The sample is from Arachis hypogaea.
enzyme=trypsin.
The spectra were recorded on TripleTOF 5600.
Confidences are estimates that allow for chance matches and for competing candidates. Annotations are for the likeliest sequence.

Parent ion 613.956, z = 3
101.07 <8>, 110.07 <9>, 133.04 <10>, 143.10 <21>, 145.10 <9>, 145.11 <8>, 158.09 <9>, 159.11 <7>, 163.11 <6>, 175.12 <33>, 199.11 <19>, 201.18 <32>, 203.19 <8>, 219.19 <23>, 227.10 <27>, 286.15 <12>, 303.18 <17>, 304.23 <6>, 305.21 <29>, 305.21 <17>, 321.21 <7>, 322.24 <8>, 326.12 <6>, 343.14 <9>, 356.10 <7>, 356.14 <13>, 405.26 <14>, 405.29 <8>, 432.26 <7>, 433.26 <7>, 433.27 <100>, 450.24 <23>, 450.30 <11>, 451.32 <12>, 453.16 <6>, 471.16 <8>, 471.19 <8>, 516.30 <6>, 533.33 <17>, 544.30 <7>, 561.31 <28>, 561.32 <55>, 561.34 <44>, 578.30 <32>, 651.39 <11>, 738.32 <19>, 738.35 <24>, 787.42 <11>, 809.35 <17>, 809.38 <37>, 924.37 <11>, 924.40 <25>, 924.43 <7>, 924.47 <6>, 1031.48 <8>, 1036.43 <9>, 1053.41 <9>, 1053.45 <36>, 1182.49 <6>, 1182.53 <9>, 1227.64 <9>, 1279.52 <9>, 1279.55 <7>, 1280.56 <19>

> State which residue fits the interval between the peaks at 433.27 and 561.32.
The residue matching the gap of 128.05 is glutamine (Q), residue mass 128.06.

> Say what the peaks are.
101.07 is immonium Q, 133.04 is immonium C(cam), 158.09 is y1-17, 175.12 is y1, 199.11 is int(PE-28), 227.10 is int(PE), 286.15 is y2-17, 303.18 is y2, 305.21 is tag ion, 356.14 is int(PEE), 433.27 is b1, 450.24 is y3, 533.33 is a2, 544.30 is b2-17, 561.32 is b2, 578.30 is y4, 787.42 is b4, 809.38 is y6, 924.40 is y7, 1031.48 is b6, 1036.43 is y8-17, 1053.45 is y8, 1182.49 is y9, 1279.55 is y10

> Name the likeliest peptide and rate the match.
[+304.2054]-QQPEEN[+0.9840]AC[+57.0215]QFQR, firm, 98%

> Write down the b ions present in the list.
b1, b2, b4 and b6.

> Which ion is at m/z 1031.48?
Peak m/z 1031.48 -> b6: the first 6 residues (QQPEEN), charge 1+.

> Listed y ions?
y1, y2, y3, y4, y6, y7, y8, y9 and y10.

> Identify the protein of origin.
Cupin type-1 domain-containing protein (Ahy_B06g081740, A0A444YLX0), residues 60 to 71; it is shared, with other genes numbering 15.